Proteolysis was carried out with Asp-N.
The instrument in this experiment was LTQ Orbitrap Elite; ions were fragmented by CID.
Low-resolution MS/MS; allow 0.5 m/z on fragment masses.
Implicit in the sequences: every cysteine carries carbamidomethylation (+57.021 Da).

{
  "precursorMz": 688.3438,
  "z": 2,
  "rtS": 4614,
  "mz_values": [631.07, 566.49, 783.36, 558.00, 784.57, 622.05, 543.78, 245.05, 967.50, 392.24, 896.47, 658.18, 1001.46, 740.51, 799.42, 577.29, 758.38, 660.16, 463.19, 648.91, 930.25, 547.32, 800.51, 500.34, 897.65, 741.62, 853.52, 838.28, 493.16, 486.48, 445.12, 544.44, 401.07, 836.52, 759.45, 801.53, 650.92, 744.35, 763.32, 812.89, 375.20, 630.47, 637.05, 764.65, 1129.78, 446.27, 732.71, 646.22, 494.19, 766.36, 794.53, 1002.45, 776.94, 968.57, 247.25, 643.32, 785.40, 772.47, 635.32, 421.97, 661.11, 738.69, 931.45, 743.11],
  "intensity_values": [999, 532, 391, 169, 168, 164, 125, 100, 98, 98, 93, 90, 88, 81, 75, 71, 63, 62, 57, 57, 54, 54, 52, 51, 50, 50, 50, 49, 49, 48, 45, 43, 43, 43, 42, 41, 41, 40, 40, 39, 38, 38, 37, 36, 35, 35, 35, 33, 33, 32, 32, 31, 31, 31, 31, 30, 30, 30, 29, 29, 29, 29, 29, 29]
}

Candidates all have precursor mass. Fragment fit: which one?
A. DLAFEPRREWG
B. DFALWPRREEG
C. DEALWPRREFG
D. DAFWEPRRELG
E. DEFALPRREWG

Best fit: E
Match counts for b and y ions: 7 for A, 4 for B, 5 for C, 4 for D and 11 for E.

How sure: 0.99
Assigned peaks: b2 = 245.05, b3 = 392.24, b4-H2O = 445.12, b4 = 463.19, y4 = 547.32, y9^2+ = 566.49, y10-H2O^2+ = 622.05, y10^2+ = 631.07, y6-NH3 = 783.36, y7-NH3 = 896.47, y7-NH3 iso1 = 897.65, b8-H2O or y8-NH3 = 967.50